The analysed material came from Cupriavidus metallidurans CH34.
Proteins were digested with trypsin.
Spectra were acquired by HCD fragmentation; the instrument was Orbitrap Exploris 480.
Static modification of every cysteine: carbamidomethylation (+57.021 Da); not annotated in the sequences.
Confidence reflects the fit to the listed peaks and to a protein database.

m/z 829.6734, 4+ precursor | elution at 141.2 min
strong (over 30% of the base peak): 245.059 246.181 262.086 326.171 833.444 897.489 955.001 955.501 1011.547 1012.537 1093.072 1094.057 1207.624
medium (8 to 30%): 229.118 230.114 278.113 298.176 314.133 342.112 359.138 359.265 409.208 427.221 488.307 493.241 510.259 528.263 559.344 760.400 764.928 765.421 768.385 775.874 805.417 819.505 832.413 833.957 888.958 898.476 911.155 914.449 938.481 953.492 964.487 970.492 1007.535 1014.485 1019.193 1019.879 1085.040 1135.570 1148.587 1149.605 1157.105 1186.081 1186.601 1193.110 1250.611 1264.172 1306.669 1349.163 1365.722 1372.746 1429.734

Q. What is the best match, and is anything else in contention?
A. M(+15.99)NPVETTLTQYIDQHRPQQEAFLAELVK 99%

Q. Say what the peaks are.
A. 229.118 -> int. VE; 230.114 -> int. TQ; 245.059 -> b2-NH3+; 246.181 -> y2+; 262.086 -> b2+; 326.171 -> int. PVE; 342.112 -> b3-NH3+; 359.138 -> b3+; 359.265 -> y3+; 427.221 -> int. PVET; 488.307 -> y4+; 528.263 -> int. PVETT; 559.344 -> y5+; 764.928 -> y13++; 805.417 -> y20+++; 819.505 -> y7+; 897.489 -> y15++; 953.492 -> y24+++; 955.001 -> y16++; 955.501 -> y16++ M+1; 1011.547 -> y17++; 1093.072 -> y18++; 1148.587 -> y19-NH3++; 1157.105 -> y19++; 1207.624 -> y20++; 1264.172 -> y21++; 1372.746 -> y12+; 1429.734 -> y24++

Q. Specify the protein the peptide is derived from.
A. Acetylornithine deacetylase/succinyl-diaminopimelate desuccinylase related protein (Rmet_3442, Q1LHR2), residues 7 to 34.

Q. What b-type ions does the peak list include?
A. b2 and b3.

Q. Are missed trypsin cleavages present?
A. Count: 0.